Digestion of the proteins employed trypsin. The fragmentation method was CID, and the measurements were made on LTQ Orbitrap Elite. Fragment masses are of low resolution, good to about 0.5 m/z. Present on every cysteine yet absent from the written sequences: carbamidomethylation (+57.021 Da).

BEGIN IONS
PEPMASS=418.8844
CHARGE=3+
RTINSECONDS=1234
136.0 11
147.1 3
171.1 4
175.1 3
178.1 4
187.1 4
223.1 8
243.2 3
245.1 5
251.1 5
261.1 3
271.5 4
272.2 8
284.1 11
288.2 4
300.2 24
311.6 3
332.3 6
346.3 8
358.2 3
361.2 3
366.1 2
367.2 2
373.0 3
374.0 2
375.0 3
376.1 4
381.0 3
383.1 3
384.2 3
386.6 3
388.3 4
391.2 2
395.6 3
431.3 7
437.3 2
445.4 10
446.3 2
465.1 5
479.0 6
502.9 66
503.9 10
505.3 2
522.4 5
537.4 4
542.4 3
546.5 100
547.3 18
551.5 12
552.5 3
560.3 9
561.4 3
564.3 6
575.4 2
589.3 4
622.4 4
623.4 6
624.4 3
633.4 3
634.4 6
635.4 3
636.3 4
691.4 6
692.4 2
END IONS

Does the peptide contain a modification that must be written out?
The answer is no.

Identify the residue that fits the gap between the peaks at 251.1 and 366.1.
A difference of 115.0 is observed; it matches aspartate (D), residue mass 115.0.

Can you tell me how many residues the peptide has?
Residue count: 11.

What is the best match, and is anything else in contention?
YSDVVMEVGKK
Conf.: 99%

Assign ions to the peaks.
136.0,immonium Y
147.1,y1
223.1,a2
251.1,b2
272.2,y5-NH3++ or y5-H2O++
332.3,y3
346.3,y6++
366.1,b3
431.3,y4
445.4,y8++
502.9,y9++
546.5,y10++
560.3,y5
561.4,y5 isotope
564.3,b5
691.4,y6
692.4,y6 isotope

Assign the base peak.
What appears at m/z 546.5 is y10++, namely the last 10 residues (SDVVMEVGKK), charge 2+.

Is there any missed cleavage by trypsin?
1, located after K10.

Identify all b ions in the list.
b2, b3 and b5.